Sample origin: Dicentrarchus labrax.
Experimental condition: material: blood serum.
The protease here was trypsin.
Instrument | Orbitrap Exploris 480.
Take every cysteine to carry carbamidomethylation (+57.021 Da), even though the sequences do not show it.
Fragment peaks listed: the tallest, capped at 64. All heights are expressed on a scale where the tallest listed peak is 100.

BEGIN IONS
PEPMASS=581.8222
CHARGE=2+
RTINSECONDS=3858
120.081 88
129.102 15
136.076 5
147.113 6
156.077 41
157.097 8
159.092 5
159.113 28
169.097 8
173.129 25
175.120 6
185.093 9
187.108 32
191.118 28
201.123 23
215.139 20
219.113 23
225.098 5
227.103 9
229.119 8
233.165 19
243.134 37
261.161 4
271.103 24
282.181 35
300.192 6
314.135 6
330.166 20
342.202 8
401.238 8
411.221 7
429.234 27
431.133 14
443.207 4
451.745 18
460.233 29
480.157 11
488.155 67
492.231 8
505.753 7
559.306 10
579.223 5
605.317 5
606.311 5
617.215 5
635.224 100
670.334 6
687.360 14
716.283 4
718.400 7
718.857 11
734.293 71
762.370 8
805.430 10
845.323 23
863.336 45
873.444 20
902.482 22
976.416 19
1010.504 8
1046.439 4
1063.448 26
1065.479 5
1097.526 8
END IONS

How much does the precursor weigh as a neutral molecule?
1161.630 Da, where the mass equals 2 times (m/z − 1.00728).

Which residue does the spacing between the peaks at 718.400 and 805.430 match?
For a gap of 87.030, the match is serine (S), with residue mass 87.032.

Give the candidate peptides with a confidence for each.
LFPSLISEEK [0.99]

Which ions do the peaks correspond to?
y1 = 147.113 | y4 = 492.231 | y5 = 605.317 | y6 = 718.400 | y7 = 805.430 | y8 = 902.482 | y8++ = 451.745 | b2 = 261.161 | y1-H2O = 129.102 | a2 = 233.165 | imm. F = 120.081
Probably mixed in: VSLEVFGCDH, 2+, precursor 581.76. Ions: y1 = 156.077 | b2 = 187.108 | y2 = 271.103 | b3 = 300.192 | b4 = 429.234 | y3 = 431.133 | y4 = 488.155 | y5 = 635.224 | y6 = 734.293 | y7 = 863.336 | y8 = 976.416 | y9 = 1063.448